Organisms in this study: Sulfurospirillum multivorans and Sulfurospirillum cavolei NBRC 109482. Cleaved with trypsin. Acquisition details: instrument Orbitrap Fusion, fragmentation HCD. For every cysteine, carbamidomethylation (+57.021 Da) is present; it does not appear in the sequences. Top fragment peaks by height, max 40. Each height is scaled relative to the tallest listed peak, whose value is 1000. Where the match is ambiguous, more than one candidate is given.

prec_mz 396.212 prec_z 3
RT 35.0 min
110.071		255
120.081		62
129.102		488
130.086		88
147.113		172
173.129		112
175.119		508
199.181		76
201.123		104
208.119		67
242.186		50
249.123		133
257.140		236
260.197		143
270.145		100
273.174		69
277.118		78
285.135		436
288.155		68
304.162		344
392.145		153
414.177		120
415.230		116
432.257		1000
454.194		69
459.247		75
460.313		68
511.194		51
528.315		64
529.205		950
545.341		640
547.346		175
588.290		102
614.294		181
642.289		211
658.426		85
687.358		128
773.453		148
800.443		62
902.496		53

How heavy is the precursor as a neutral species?
Result 1185.614 Da; calc: (m/z − 1.00728) × 3.

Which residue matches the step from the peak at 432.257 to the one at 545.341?
Observed 113.084, residue mass 113.084, matched to leucine or isoleucine (L/I).

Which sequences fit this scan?
HFEDILKER 0.85 or HFEDLLKER 0.15
Leucine and isoleucine cannot be told apart here.

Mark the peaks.
Imm-H 110.07, Imm-F 120.08, y1 175.12, y3-NH3++ 208.12, internal LK 242.19, internal FE-CO 249.12, a2 257.14, y4++ 273.17, internal FE 277.12, b2 285.14, y2 304.16, internal FED 392.15, b3 414.18, y3-NH3 415.23, y3 432.26, b4-H2O 511.19, y4-NH3 528.32, b4 529.21, y4 545.34, a5 614.29, b5 642.29, y5 658.43, y6 773.45, y7 902.50

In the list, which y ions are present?
y1, y2, y3, y4, y5, y6 and y7.

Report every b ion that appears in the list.
b2, b3, b4 and b5.

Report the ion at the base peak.
What appears at m/z 432.257 is y3, namely the last 3 residues (KER), charge 1+.